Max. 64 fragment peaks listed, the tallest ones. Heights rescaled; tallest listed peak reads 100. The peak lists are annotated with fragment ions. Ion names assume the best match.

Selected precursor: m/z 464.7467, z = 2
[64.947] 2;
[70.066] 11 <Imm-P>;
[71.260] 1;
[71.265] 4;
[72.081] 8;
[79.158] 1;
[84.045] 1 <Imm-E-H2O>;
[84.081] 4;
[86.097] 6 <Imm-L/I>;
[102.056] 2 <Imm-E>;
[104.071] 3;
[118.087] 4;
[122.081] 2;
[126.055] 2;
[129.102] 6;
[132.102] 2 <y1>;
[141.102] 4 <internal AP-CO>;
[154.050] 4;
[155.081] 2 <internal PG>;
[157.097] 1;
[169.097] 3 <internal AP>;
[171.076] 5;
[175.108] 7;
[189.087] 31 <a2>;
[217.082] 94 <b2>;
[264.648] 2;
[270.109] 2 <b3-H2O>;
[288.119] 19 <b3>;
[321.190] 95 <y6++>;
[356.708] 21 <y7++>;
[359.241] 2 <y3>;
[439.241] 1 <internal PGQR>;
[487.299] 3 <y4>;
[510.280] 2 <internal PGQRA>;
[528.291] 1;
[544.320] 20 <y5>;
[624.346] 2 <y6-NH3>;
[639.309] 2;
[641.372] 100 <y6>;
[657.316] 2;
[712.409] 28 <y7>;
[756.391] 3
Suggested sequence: SEAPGQRAL
Confidence in the match: 99%
Modified residues: none | Molecular formula: C38H65N13O14 | Error: +1.6 ppm | Matched intensity: 87% | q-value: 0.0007 | Source protein: Eukaryotic translation initiation factor 4 gamma 1 (EIF4G1, Q04637) | Residues: 1430-1438 | Protein's organism: Homo sapiens | Residues whose order the peaks leave open: S1-E2, R7-A8

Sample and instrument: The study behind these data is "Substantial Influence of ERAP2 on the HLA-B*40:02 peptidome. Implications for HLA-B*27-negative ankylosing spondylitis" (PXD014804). The sample originates from Homo sapiens. Recorded for this sample: strain: HMy2.C1R transfected with HLA-B*40:02; material: B lymphoblastoid cells; extract: HLA class I-bound peptides (W6/32 immunoaffinity, acid elution). No digest: the peptides were measured without adding a protease. The fragmentation method was HCD, and the measurements were made on Q Exactive.